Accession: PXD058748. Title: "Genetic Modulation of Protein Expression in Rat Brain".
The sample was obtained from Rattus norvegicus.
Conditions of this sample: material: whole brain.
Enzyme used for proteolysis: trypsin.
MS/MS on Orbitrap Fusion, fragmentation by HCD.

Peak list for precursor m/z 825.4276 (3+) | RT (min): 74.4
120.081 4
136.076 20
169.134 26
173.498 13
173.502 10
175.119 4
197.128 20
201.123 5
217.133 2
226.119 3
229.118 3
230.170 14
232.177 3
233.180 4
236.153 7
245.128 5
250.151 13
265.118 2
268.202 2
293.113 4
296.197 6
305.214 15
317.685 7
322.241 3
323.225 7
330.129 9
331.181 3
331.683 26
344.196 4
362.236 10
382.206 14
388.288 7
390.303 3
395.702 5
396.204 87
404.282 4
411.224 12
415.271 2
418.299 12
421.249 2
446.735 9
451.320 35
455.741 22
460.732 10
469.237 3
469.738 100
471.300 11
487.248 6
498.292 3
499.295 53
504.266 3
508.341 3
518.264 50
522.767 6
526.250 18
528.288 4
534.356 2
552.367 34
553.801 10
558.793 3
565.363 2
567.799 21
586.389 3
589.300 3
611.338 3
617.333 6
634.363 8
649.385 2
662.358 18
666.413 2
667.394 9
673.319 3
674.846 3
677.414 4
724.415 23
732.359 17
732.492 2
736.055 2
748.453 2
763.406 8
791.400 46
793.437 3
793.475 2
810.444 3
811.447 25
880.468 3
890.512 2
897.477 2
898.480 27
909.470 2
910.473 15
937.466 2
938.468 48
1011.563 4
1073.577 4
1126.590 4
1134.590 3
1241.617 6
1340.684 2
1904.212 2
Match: [+304.2071]-GHYEFPVVDDLSSGDTK[+304.2071] (prob. 99%)
Elemental formula: C98[13C]14H170N22[15N]4O36
Explained intensity: 78%
Neutral mass: 2473.261 Da
Order not fixed by the main ion series: none
Peak identities: 120.08 -> imm F, 136.08 -> imm Y, 169.13 -> internal PV-CO, 197.13 -> internal PV, 201.12 -> internal LS, 217.13 -> internal FP-CO, 229.12 -> internal DL, 245.13 -> internal FP, 250.15 -> b2^2, 265.12 -> internal YE-CO, 293.11 -> internal YE, 296.20 -> internal PVV, 305.21 -> whole tag, 330.13 -> internal VDD, 331.68 -> b3^2, 344.20 -> internal FPV, 362.24 -> b1, 396.20 -> b4^2, 411.22 -> internal PVVD, 451.32 -> y1, 460.73 -> b5-H2O^2, 469.74 -> b5^2, 471.30 -> a2, 499.30 -> b2, 518.26 -> b6^2, 526.25 -> internal PVVDD, 534.36 -> y2-H2O, 552.37 -> y2, 558.79 -> b7-H2O^2, 567.80 -> b7^2, 617.33 -> b8^2, 634.36 -> a3, 649.39 -> y3-H2O, 662.36 -> b3, 667.39 -> y3, 674.85 -> b9^2, 724.42 -> y4, 732.36 -> b10^2, 763.41 -> a4, 791.40 -> b4, 793.44 -> y5-H2O, 811.45 -> y5, 880.47 -> y6-H2O, 898.48 -> y6, 910.47 -> a5, 938.47 -> b5, 1011.56 -> y7, 1126.59 -> y8, 1134.59 -> b7, 1241.62 -> y9, 1340.68 -> y10